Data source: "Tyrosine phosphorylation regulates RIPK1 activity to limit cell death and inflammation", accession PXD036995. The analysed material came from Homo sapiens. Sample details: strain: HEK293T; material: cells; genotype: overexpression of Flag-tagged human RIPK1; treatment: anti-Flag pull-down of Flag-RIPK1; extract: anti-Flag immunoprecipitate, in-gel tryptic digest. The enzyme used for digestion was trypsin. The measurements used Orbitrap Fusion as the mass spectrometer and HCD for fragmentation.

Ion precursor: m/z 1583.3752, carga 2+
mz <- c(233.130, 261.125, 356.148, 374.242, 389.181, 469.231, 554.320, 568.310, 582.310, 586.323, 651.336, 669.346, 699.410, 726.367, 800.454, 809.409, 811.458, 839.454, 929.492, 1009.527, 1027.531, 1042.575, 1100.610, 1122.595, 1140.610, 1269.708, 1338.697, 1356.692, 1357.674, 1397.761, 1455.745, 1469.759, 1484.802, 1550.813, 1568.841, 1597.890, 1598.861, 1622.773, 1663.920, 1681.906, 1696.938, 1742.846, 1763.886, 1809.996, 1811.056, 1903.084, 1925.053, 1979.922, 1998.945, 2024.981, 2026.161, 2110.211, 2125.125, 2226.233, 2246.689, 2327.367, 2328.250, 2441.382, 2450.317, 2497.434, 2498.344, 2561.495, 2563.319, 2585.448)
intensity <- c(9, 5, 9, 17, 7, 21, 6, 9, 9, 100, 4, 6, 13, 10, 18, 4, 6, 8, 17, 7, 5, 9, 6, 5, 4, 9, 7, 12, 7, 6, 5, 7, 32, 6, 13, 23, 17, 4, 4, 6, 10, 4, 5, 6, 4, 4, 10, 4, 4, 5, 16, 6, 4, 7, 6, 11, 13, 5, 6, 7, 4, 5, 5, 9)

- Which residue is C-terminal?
  Lysine (K).

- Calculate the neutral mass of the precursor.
  The neutral mass is 3164.736 Da, from (m/z − 1.00728) × 2.

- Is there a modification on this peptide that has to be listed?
  No modifications to list.

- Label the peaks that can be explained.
  y6+ (586.323) | y14+ (1484.802) | y15+ (1597.890) | b4+ (469.231) | y8+ (800.454) | y9+ (929.492) | y4+ (374.242) | b15+ (1568.841) | y7+ (699.410) | b13+ (1356.692) | b7+ (726.367) | y18+ (1925.053) | y16+ (1696.938) | int(PEE) (356.148) | b5+ (582.310) | y10+ (1042.575) | y12+ (1269.708) | y6-H2O+ (568.310) | b8+ (839.454) | y21+ (2226.233) | b10-H2O+ (1009.527) | b14+ (1469.759) | b13-H2O+ (1338.697) | a5+ (554.320) | a8+ (811.458) | b16+ (1681.906) | y17+ (1809.996) | b23-NH3+ (2450.317) | y13+ (1397.761) | b15-H2O+ (1550.813) | b6+ (669.346) | b11-H2O+ (1122.595) | b10+ (1027.531) | b6-H2O+ (651.336) | b11+ (1140.610) | b16-H2O+ (1663.920)

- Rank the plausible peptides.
  LPEEISGLTSLTDLVISQNLLETIPDGIGK
ID confidence: high